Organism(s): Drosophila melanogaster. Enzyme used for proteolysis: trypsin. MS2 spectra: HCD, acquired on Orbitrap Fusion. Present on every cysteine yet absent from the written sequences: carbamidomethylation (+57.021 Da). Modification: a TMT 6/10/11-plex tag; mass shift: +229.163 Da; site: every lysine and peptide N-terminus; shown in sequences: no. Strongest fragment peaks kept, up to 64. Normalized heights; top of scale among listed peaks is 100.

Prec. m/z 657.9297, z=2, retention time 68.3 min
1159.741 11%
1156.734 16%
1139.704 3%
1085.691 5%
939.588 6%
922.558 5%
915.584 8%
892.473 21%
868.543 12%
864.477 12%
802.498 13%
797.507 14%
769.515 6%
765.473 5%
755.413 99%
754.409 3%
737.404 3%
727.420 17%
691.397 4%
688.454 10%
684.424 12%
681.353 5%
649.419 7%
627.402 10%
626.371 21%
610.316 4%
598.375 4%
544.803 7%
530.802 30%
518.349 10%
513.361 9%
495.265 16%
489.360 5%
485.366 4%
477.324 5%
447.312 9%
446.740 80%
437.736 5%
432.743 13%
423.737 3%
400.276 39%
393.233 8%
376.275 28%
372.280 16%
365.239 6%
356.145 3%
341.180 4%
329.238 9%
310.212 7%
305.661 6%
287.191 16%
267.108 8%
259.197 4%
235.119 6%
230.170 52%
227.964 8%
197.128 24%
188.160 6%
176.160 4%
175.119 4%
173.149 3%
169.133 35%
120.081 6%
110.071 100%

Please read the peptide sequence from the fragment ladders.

A neutral mass of 1313.845 Da follows from the precursor at m/z 657.9297 with charge 2+.

y ladder, starting at 19.018 for water plus a proton, read from the C-terminus:
y1 376.275: +357.257 = K(+229.16)
y2 447.312: +71.037 = A
y3 518.349: +71.037 = A
y5 688.454: +170.105 = a gap (could be A + V, or G + L/I, in either order)
y6 802.498: +114.044 = N
y7 915.584: +113.086 = L/I
Gap from the last y ion to MH+: 399.27 = a gap (could be A + V, or G + L/I, after taking off the terminal +229.16, in either order)

The b ions, taken from the N-terminus, build up from a proton (1.007):
b1 287.191: +286.184 = G with the terminal +229.16
b2 400.276: +113.085 = L/I
b3 513.361: +113.085 = L/I
b4 627.402: +114.041 = N
b5 684.424: +57.022 = G
b6 797.507: +113.083 = L/I
b7 868.543: +71.036 = A
b8 939.588: +71.045 = A
MH+ less water exceeds the last b ion by 357.25, corresponding to K(+229.16)

Peptide matched to the spectrum: GILNGLAAK, computed mass 1313.844 Da. The steps do not tell L from I, so the letters chosen there are not shown by the ladders.

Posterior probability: 99%
Fragment assignments: [(230.170, "cleaved tag"), (259.197, "a(1)"), (287.191, "b(1)"), (372.280, "a(2)"), (376.275, "y(1)"), (400.276, "b(2)"), (447.312, "y(2)"), (485.366, "a(3)"), (513.361, "b(3)"), (518.349, "y(3)"), (627.402, "b(4)"), (649.419, "precursor-NH3++"), (684.424, "b(5)"), (688.454, "y(5)"), (769.515, "a(6)"), (797.507, "b(6)"), (802.498, "y(6)"), (868.543, "b(7)"), (915.584, "y(7)"), (922.558, "b(8)-NH3"), (939.588, "b(8)")]